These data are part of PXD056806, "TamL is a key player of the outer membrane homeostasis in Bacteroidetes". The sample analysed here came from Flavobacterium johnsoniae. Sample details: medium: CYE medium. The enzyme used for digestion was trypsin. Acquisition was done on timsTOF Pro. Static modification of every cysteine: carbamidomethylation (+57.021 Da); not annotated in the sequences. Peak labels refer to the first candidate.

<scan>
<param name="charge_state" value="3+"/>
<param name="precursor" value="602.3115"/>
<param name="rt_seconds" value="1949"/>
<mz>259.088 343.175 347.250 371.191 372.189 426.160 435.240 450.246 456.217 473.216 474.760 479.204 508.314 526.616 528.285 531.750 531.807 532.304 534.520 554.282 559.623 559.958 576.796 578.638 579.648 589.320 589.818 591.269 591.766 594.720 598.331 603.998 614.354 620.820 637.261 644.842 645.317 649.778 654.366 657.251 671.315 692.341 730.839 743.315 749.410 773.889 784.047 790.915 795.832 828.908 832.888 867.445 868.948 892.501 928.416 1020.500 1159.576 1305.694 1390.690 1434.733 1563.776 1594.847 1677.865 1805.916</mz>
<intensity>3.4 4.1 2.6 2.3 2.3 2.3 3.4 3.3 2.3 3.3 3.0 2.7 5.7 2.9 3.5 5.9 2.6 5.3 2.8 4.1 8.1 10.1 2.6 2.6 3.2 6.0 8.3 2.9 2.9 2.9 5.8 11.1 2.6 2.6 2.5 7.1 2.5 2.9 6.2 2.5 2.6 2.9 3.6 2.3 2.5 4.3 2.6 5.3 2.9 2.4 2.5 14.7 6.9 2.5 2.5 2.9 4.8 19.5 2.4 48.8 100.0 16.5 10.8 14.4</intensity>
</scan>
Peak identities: 371.19 (b4) | 508.31 (y4) | 531.81 (y9++) | 559.62 (y14+++) | 559.96 (y14+++ iso1) | 589.32 (y10++) | 589.82 (y10++ iso1) | 644.84 (y11-NH3++) | 730.84 (b13++) | 743.32 (b7) | 867.45 (y15++) | 1305.69 (y11) | 1434.73 (y12) | 1563.78 (y13)
Candidates, best first:
* AGIEEQDANRNVYVVK | very high, 99%
Modified residues: none; Formula: C77H125N23O27; Mass error: +0.6 ppm; Share of listed intensity explained: 54%; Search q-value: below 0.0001; Source protein: Multifunctional fusion protein (fabZ, A5FFU1); Protein positions: 120-135; Residues the ladder does not order: A8-V12, V14-K16